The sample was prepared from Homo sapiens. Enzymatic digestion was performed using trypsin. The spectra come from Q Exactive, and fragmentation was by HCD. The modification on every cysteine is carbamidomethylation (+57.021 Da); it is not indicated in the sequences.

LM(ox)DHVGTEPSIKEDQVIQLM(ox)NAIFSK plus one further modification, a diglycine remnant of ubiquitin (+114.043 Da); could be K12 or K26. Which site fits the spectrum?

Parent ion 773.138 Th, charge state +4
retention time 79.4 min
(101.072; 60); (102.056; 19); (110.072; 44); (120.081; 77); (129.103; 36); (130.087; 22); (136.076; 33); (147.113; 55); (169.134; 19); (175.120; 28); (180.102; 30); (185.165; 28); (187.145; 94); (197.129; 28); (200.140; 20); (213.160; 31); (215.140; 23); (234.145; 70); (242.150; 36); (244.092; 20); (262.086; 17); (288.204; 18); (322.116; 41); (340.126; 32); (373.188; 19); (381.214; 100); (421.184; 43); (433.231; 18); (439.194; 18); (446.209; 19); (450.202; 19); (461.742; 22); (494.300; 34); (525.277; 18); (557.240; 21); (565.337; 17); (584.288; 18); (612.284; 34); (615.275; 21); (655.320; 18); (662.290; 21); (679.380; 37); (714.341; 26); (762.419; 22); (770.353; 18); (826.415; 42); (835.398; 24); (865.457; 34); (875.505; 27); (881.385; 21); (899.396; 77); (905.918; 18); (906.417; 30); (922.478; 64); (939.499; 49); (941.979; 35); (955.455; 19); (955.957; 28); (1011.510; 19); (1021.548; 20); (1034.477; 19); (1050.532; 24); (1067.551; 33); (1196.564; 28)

The modification must be on K12, not on K26, to fit y1 at 147.113, y2 at 234.145 and y3 at 381.214. The site is K12: LM(ox)DHVGTEPSIK(gg)EDQVIQLM(ox)NAIFSK.

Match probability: 99%
Labelled peaks: y3 = 381.214; Imm-F = 120.081; b8 = 899.396; y2 = 234.145; y8-NH3 = 922.478; Imm-Q = 101.072; y1 = 147.113; y8 = 939.499; Imm-H = 110.072; y7 = 826.415; y6 = 679.380; y1-H2O = 129.103; internal-IQ = 242.150; b5 = 612.284; y4 = 494.300; y9 = 1067.551; internal-VI = 213.160; b15²⁺+i = 906.417; b11 = 1196.564; b2-CH4SO = 197.129; b16²⁺+i = 955.957; internal-VI-CO = 185.165; y8-CH4SO = 875.505; y9-NH3 = 1050.532; b8-CH4SO = 835.398; y1-NH3 = 130.087; y7-CH4SO = 762.419; y8-NH3²⁺ = 461.742; b8-H2O = 881.385; internal-K(gg)EDQ = 615.275; internal-DQ = 244.092; b16²⁺ = 955.455; Imm-E = 102.056; b8²⁺ = 450.202; internal-LM(ox)NA = 446.209; y9-H2O²⁺ = 525.277; b7 = 770.353; a5 = 584.288; b15²⁺ = 905.918; internal-M(ox)N = 262.086; y5 = 565.337